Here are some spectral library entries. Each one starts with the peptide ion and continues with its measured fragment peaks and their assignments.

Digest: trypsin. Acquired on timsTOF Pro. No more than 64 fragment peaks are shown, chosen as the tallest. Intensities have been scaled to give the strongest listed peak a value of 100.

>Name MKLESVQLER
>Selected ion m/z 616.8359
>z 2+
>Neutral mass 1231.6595
|m/z (Th)|Abundance|label|
|---:|---:|---:|
|239.078|2||
|244.123|2||
|260.138|4|b2|
|348.123|2||
|355.161|2||
|355.218|3|b3-H2O|
|371.224|3||
|373.226|7|b3|
|389.159|3||
|417.243|3|y3|
|428.248|2|int SVQL|
|442.267|2||
|444.205|2|int ESVQ|
|467.237|2||
|481.276|3||
|509.727|2||
|511.260|2||
|526.218|3||
|540.302|4||
|542.798|2|y9-NH3 2+|
|542.816|2||
|543.775|2||
|545.299|10|y4|
|549.796|3||
|570.262|2||
|570.828|2||
|597.266|2||
|608.322|3|precursor-NH3 2+|
|608.806|2||
|623.274|7||
|644.372|14|y5|
|644.392|2||
|648.366|2||
|662.235|2||
|700.272|2||
|701.397|3||
|702.374|3||
|719.350|3||
|731.401|54|y6|
|732.437|2||
|771.391|2||
|800.409|3||
|824.424|2||
|830.431|8||
|842.427|5|y7-H2O|
|842.449|3||
|843.422|7|y7-NH3|
|860.445|84|y7|
|860.473|4||
|873.368|5||
|929.534|2||
|932.497|4||
|945.515|3||
|955.506|5|y8-H2O|
|973.527|100|y8|
|973.562|5||
|976.477|3||
|986.445|3||
|993.499|13||
|993.577|3||
|1022.542|6||
|1101.616|36|y9|
|1160.574|2||
|1232.650|22||
Confidence: very high

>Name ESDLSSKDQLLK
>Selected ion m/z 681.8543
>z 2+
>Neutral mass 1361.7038
|m/z (Th)|Abundance|label|
|---:|---:|---:|
|244.091|2||
|260.195|2|y2|
|296.089|2||
|314.096|4|b3-H2O|
|332.106|5|b3|
|399.180|2||
|417.193|2||
|427.176|2|b4-H2O|
|430.226|2||
|459.765|3|y8 2+|
|468.245|2||
|481.730|2||
|514.211|3|b5-H2O|
|515.242|3||
|516.304|10|y9 2+|
|519.286|13||
|532.226|2|b5|
|546.250|2||
|565.793|2||
|601.246|2|b6-H2O|
|614.306|2||
|616.357|8|y5|
|623.315|2||
|626.277|2||
|631.341|3||
|632.370|11||
|659.330|4||
|715.352|2||
|744.458|5|y6|
|755.403|2||
|760.438|2||
|761.436|3||
|762.436|6||
|772.410|3||
|826.391|2||
|831.485|14|y7|
|831.542|2||
|844.362|4|b8-H2O|
|861.482|3||
|863.367|2||
|900.512|2|y8-H2O|
|918.518|25|y8|
|918.590|2||
|948.507|14||
|972.411|5|b9-H2O|
|974.479|5||
|990.430|5||
|990.438|3|b9|
|1031.603|16|y9|
|1049.553|8||
|1059.541|2||
|1085.515|7|b10-H2O|
|1103.514|4|b10|
|1110.589|5||
|1129.593|2|y10-NH3|
|1146.605|66||
|1146.615|15|y10|
|1146.658|4||
|1146.699|2||
|1188.609|2||
|1233.660|11|y11|
|1326.682|7||
|1344.689|51||
|1362.705|100|precursor|
Confidence: very high

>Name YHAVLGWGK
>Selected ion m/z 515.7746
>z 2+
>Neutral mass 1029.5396
|m/z (Th)|Abundance|label|
|---:|---:|---:|
|228.109|20||
|255.122|8||
|266.019|7||
|273.130|33|a2|
|283.142|7||
|284.099|18||
|285.170|7||
|290.158|32||
|301.126|100|b2|
|309.139|8||
|313.130|12||
|320.169|7||
|337.165|8||
|341.196|8||
|341.214|12|int AVLG|
|366.190|7||
|372.165|69|b3|
|373.185|14|y3-NH3|
|377.610|10||
|384.165|8||
|390.212|17|y3|
|393.153|7||
|400.187|7||
|405.261|8||
|410.198|9||
|413.235|8||
|414.215|8|b7 2+|
|415.157|12||
|428.267|8||
|429.184|8||
|430.672|7||
|434.241|20|y8 2+|
|436.198|12||
|443.241|49||
|446.252|7||
|447.233|34|y4|
|449.183|8||
|459.125|7||
|459.765|10||
|460.261|15||
|471.230|9|b4|
|472.228|11||
|476.145|7||
|477.078|9||
|478.278|17||
|499.300|8||
|507.708|8||
|513.282|7||
|538.824|8||
|551.271|7||
|560.312|54|y5|
|567.296|8||
|572.274|7||
|578.300|7||
|583.353|8||
|585.316|10||
|594.412|7||
|613.332|7||
|636.352|9||
|659.397|23|y6|
|660.385|17||
|692.352|12||
|730.420|70|y7|
|752.397|8||
Confidence: very high

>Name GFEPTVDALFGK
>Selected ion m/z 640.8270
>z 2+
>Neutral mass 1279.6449
|m/z (Th)|Abundance|label|
|---:|---:|---:|
|201.119|4||
|281.121|4||
|282.147|3||
|300.159|3||
|301.156|3||
|316.128|4|b3-H2O|
|329.179|5||
|351.198|3|y3|
|352.219|4||
|360.189|3||
|369.180|3||
|373.192|3||
|378.202|3||
|381.218|4||
|386.175|3||
|397.214|4||
|398.188|3||
|413.204|17|int PTVD|
|442.234|4||
|445.241|5||
|456.719|3||
|469.167|3||
|480.245|3||
|482.265|5||
|484.242|6||
|494.696|6||
|495.217|4||
|524.231|16||
|535.327|14|y5|
|546.334|4||
|551.313|8||
|554.702|4||
|569.329|5||
|571.305|3||
|579.313|5||
|597.320|7|int PTVDAL|
|603.308|4|y11-H2O 2+|
|614.768|3||
|623.317|4||
|627.767|3||
|629.326|7||
|629.346|3||
|631.826|7|precursor-H2O 2+|
|632.182|5||
|632.324|9|precursor-NH3 2+|
|632.853|6||
|650.344|50|y6|
|671.355|3||
|708.360|13||
|717.385|4||
|725.365|4||
|729.206|3||
|736.288|4||
|744.388|13||
|749.417|24|y7|
|759.396|3||
|831.342|3||
|850.462|35|y8|
|929.505|5|y9-H2O|
|943.456|4||
|947.513|100|y9|
|948.570|3||
|1076.556|9|y10|
|1092.559|3||
Confidence: very high